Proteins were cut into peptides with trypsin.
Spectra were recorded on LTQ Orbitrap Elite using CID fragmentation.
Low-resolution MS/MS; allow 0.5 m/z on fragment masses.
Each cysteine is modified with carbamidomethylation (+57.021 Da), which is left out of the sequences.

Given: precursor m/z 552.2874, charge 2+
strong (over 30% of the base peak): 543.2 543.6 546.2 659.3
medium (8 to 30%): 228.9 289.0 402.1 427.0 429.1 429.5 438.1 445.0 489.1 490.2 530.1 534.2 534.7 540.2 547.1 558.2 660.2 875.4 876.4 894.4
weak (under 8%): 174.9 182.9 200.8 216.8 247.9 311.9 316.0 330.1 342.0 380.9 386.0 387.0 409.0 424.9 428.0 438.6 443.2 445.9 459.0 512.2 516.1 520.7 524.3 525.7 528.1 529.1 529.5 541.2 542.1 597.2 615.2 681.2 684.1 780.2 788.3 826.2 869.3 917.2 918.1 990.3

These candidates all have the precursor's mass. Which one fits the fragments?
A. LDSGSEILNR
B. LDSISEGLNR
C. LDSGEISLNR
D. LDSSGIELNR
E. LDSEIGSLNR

LDSEIGSLNR, candidate E. Looking at matched b and y ions, we get 9 for A, 12 for B, 11 for C, 9 for D and 16 for E.

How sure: 99%
Ions assigned:
174.9: y1
228.9: b2
289.0: y2
316.0: b3
330.1: y6^2
402.1: y3
427.0: b4-H2O
428.0: b4-H2O isotope
429.1: y8-H2O^2
438.1: y8^2
445.0: b4
445.9: b4 isotope
489.1: y4
528.1: y5-H2O
529.1: y5-NH3
540.2: b5-H2O
541.2: b5-H2O isotope
543.2: prec-H2O^2
546.2: y5
547.1: y5 isotope
558.2: b5
597.2: b6-H2O
615.2: b6
659.3: y6
660.2: y6 isotope
684.1: b7-H2O
788.3: y7
875.4: y8
876.4: y8 isotope
990.3: y9